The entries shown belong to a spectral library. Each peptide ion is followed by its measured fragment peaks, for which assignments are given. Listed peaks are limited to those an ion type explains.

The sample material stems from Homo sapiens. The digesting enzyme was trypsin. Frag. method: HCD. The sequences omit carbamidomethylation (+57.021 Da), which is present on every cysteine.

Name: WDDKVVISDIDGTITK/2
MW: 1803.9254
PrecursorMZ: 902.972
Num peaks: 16
129.103 61 y1-H2O
147.113 25 y1
244.129 32 int(DK)
248.161 30 y2
417.141 19 b3
519.315 38 y5
528.209 20 b4-NH3
545.237 36 b4
626.294 30 b5-H2O
644.304 79 b5
743.371 42 b6
856.456 26 b7
949.484 73 y9
1062.570 73 y10
1161.639 100 y11
1260.707 45 y12
Confidence in the match: 99%

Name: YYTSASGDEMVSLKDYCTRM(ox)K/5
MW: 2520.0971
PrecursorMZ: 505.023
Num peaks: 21
136.076 79 imm Y
299.141 38 a2
327.136 21 b2
437.689 28 y6++
439.875 12 y10+++
472.897 11 y11+++
473.232 11 y11+++ 13C
495.201 9 y7++
497.204 13 b4-H2O
516.578 20 y12+++
559.252 20 y8++
559.594 11 y13+++
568.244 9 b5-H2O
597.933 17 y14+++
615.792 14 y9++
616.942 32 y15+++
645.953 13 y16+++
659.309 100 y10++
708.843 60 y11++
774.363 34 y12++
838.886 12 y13++
Confidence in the match: 90%